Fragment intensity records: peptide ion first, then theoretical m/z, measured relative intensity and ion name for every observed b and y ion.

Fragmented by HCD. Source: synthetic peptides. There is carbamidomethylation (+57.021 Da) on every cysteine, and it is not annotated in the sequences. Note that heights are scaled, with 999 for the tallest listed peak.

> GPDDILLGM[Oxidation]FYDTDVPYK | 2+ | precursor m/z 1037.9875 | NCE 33
(147.1128,99) y1
(155.0815,50) b2
(270.1085,212) b3
(310.1761,138) y2
(385.1354,607) b4
(407.2289,999) y3
(498.2195,367) b5
(506.2973,280) y4
(611.3035,183) b6
(621.3243,65) y5
(722.3719,135) y6
(724.3876,68) b7
(781.4091,20) b8
(837.3989,93) y7
(903.4370,18) y15++
(1000.4622,72) y8
(1075.5128,8) b10
(1147.5306,102) y9
(1238.5762,9) b11
(1294.5660,44) y10
(1351.5875,233) y11
(1353.6031,6) b12
(1464.6715,114) y12
(1577.7556,62) y13

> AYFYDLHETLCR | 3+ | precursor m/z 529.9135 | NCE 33
(175.1190,149) y1
(235.1077,295) b2
(335.1496,60) y2
(382.1761,24) b3
(408.1951,482) y6++
(448.2337,75) y3
(464.7371,317) y7++
(522.2505,362) y8++
(549.2814,305) y4
(603.7822,659) y9++
(677.3165,999) y10++
(678.3239,699) y5
(758.8481,81) y11++
(815.3829,488) y6
(928.4669,136) y7
(1043.4939,214) y8
(1206.5571,48) y9

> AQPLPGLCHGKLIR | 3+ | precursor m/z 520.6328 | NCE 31
(175.1190,55) y1
(200.1030,159) b2
(288.2030,8) y2
(297.1557,6) b3
(401.2871,9) y3
(442.2502,12) y7++
(498.7922,10) y8++
(527.3029,52) y9++
(575.8293,999) y10++
(586.4035,30) y5
(632.3713,51) y11++
(680.8977,194) y12++
(723.4624,35) y6
(883.4930,37) y7
(1053.5986,13) y9
(1150.6514,78) y10

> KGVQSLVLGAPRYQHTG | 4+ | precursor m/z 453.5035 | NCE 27
(177.0870,66) y2
(207.1290,8) b4++
(250.6450,27) b5++
(285.1921,16) b3
(307.1870,27) b6++
(314.1459,48) y3
(356.7213,12) b7++
(367.1930,108) y10+++
(400.2158,17) y11+++
(413.2507,49) b4
(429.7145,82) y7++
(465.2330,73) y8++
(493.7438,941) y9++
(500.2827,405) b5
(550.2858,999) y10++
(599.8200,494) y11++
(613.3668,472) b6
(656.3621,19) y12++
(699.8781,8) y13++
(712.4352,258) b7
(858.4217,42) y7
(929.4588,7) y8
(986.4802,49) y9
(1099.5643,6) y10

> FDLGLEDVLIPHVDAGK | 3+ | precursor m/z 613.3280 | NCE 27
(204.1343,14) y2
(263.1026,379) b2
(275.1714,57) y3
(313.6665,15) y6++
(362.1928,201) y7++
(376.1867,43) b3
(390.1983,37) y4
(418.7349,63) y8++
(433.2082,60) b4
(475.2769,21) y9++
(489.2667,36) y5
(524.8111,38) y10++
(546.2922,44) b5
(582.3246,61) y11++
(626.3256,42) y6
(646.8459,183) y12++
(675.3348,18) b6
(703.3879,95) y13++
(723.3784,999) y7
(731.8986,339) y14++
(788.4407,254) y15++
(790.3618,16) b7
(836.4625,193) y8
(845.9542,87) y16++
(889.4302,52) b8
(949.5466,193) y9
(1002.5142,46) b9
(1048.6150,34) y10
(1115.5983,5) b10
(1163.6418,57) y11
(1292.6844,28) y12

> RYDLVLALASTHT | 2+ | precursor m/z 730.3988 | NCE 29
(120.0655,6) y1
(257.1244,999) y2
(320.1717,35) b2
(358.1721,221) y3
(380.7213,45) b6++
(416.2398,261) b7++
(435.1987,370) b3
(445.2041,236) y4
(472.7818,285) b8++
(508.3004,179) b9++
(516.2413,205) y5
(548.2827,64) b4
(551.8164,24) b10++
(602.3402,6) b11++
(629.3253,124) y6
(647.3511,135) b5
(670.8697,408) b12++
(700.3624,102) y7
(760.4352,196) b6
(813.4465,59) y8
(831.4723,361) b7
(912.5149,22) y9
(944.5564,236) b8
(1015.5935,261) b9
(1025.5990,68) y10
(1102.6255,207) b10
(1140.6259,8) y11
(1203.6732,582) b11
(1303.6892,12) y12

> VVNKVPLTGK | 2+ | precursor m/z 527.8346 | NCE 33
(147.1128,92) y1
(199.1441,192) b2
(204.1343,126) y2
(305.1819,216) y3
(313.1870,64) b3
(319.2052,7) b6++
(371.7447,28) y7++
(418.2660,40) y4
(428.7662,229) y8++
(441.2820,97) b4
(478.3004,178) y9++
(515.3188,999) y5
(540.3504,147) b5
(614.3872,330) y6
(637.4032,10) b6
(742.4822,143) y7
(750.4872,12) b7
(851.5349,9) b8
(856.5251,370) y8
(955.5935,50) y9

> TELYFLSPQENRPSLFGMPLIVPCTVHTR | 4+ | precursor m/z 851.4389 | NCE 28
(175.1190,46) y1
(207.1164,14) y3++
(231.0975,454) b2
(276.1666,25) y2
(344.1816,291) b3
(387.1898,19) y6++
(413.2256,25) y3
(435.7162,387) y7++
(485.2504,89) y8++
(507.2449,86) b4
(512.2939,21) y4
(598.3344,17) y10++
(613.3416,59) y5
(646.8608,161) y11++
(654.3134,39) b5
(694.3764,23) y18+++
(732.3907,18) y19+++
(767.3974,58) b6
(773.3723,54) y6
(814.4260,21) y14++
(850.4420,38) y22+++
(854.4294,27) b7
(870.4250,999) y7
(879.4527,35) y23+++
(888.4518,22) b15++
(963.0104,18) y17++
(969.4935,239) y8
(990.4967,61) b17++
(1041.0610,19) y18++
(1056.0170,42) b18++
(1082.5775,124) y9
(1104.5433,29) b19++
(1162.6038,28) y20++
(1195.6616,38) y10
(1275.1594,82) y22++
(1292.7144,160) y11
(1315.6880,18) b23++
(1318.6754,39) y23++
(1480.7762,19) y13

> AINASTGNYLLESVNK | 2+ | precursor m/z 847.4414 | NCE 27
(147.1128,535) y1
(185.1284,330) b2
(261.1557,403) y2
(299.1714,999) b3
(370.2085,473) b4
(447.2562,443) y4
(576.2988,447) y5
(689.3828,443) y6
(802.4669,410) y7
(1079.5731,348) y9
(1136.5946,569) y10
(1237.6423,597) y11
(1324.6743,624) y12

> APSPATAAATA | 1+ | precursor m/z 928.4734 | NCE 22
(525.2667,157) b6
(596.3038,587) b7
(667.3409,598) b8
(673.3515,502) y8
(738.3781,999) b9
(760.3835,143) y9
(839.4258,651) b10

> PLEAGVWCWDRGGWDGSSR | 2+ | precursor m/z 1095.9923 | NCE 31
(175.1190,199) y1
(211.1441,97) b2
(340.1867,111) b3
(406.2045,999) y4
(812.8391,75) y13++
(821.3536,119) y8
(926.4026,467) y16++
(977.4548,279) y9
(1214.5299,157) b10
(1370.6310,62) b11
(1670.7533,61) b14
(1785.7802,587) b15

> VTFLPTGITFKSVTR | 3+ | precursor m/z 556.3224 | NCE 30
(175.1190,9) y1
(201.1234,100) b2
(276.1666,9) y2
(348.1918,34) b3
(369.2189,25) y6++
(419.7427,8) y7++
(461.2758,14) b4
(462.2671,25) y4
(476.2847,3) y8++
(504.7955,50) y9++
(555.3193,64) y10++
(590.3621,20) y5
(603.8457,999) y11++
(660.3877,195) y12++
(733.9219,134) y13++
(737.4304,33) y6
(784.4457,56) y14++
(838.4781,82) y7
(951.5622,9) y8
(1008.5837,48) y9
(1109.6313,33) y10
(1206.6841,75) y11